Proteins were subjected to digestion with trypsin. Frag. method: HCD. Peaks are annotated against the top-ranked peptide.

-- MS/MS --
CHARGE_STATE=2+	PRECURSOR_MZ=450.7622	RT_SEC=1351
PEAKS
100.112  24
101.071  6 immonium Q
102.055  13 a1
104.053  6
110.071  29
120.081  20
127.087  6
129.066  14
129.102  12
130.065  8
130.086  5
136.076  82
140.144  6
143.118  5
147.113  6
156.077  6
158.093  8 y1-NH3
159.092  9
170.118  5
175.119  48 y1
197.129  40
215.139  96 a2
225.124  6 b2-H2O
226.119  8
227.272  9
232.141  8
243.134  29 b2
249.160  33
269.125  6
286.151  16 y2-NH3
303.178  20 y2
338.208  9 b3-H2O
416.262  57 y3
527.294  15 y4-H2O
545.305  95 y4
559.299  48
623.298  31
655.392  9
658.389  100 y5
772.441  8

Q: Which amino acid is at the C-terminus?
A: Arginine, symbol R.

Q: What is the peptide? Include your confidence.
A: EIIEIQR
ID confidence: confident

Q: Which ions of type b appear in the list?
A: b2.

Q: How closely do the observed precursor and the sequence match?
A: The m/z should be 450.7611 in theory, so the error is +2.5 ppm.

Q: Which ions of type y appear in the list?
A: y1, y2, y3, y4 and y5.